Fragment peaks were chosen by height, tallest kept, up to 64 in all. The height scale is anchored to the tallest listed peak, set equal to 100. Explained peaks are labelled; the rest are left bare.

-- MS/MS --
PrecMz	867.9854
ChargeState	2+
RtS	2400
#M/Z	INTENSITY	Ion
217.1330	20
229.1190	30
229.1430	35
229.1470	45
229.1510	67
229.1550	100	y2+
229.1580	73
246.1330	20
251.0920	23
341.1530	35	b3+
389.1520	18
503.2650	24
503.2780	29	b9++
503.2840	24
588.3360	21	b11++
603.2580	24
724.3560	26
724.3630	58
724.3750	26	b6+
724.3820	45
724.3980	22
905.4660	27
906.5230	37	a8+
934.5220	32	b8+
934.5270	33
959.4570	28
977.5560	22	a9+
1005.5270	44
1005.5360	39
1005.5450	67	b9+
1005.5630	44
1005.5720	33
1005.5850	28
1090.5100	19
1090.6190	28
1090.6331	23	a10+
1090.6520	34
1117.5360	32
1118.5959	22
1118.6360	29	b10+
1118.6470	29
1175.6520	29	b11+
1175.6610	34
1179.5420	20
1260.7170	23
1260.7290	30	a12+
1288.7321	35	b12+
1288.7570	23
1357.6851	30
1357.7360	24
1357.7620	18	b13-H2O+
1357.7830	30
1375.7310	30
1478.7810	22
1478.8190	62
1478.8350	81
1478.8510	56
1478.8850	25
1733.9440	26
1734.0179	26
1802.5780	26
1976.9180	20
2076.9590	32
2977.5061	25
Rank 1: NPERNLPLAIGISMPI, very high
Calculated mass: 1733.9498 Da; Mass error: +3.7 ppm; Intensity explained: 25%; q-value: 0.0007; Neutral mass: 1733.956 Da; Residues whose order the peaks leave open: N1-E3, R4-L6, P7-L8, S13-M14, P15-I16

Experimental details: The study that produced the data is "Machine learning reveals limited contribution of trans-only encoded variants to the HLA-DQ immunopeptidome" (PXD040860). This one is from Homo sapiens. The peptides were not produced by a protease digestion step. MS/MS acquired on TripleTOF 5600.